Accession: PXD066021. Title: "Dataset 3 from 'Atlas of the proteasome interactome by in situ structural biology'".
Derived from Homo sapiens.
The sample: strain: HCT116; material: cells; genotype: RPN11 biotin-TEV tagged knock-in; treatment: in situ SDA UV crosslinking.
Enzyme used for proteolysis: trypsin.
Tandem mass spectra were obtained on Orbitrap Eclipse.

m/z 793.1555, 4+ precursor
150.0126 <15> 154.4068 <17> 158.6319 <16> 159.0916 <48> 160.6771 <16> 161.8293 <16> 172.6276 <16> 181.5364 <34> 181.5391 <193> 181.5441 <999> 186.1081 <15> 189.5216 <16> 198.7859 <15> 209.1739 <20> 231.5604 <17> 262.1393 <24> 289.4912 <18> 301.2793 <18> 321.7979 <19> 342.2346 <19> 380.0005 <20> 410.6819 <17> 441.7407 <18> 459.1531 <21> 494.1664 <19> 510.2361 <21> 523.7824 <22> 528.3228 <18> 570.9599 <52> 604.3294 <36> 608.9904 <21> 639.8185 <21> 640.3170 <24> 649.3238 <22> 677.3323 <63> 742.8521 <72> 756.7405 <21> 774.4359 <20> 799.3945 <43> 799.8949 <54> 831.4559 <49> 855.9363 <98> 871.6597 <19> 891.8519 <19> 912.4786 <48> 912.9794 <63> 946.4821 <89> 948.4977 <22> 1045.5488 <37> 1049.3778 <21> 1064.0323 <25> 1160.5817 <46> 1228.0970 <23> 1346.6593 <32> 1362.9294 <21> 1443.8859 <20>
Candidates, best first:
* NKDHGMLSAAASLGMILLWDVDGGLTQIDK (high, 90%)
Modified residues: none; Molecular formula: C138H225N37O44S2; Error: -0.6 ppm; Matched intensity: 33%; Bond coverage: 12 of 29; Protein: 26S proteasome non-ATPase regulatory subunit 2 (PSMD2, Q13200); Taxon: Homo sapiens; Observed mass: 3168.593 Da; Residues whose order the peaks leave open: N1-G14, G24-L25, T26-I28, D29-K30
Ion assignments: b17(2+) (855.94); y9 (946.48); b15(2+) (742.85); b14(2+) (677.33); b18(2+) iso1 (912.98); b16(2+) iso1 (799.89); b17(3+) (570.96); y8 (831.46); b18(2+) (912.48); imm W (159.09); y11 (1160.58); b16(2+) (799.39); y10 (1045.55); y5 (604.33); y12 (1346.66); b13-H2O(2+) iso1 (640.32); y2 (262.14); b13-H2O(2+) (639.82); y7 (774.44)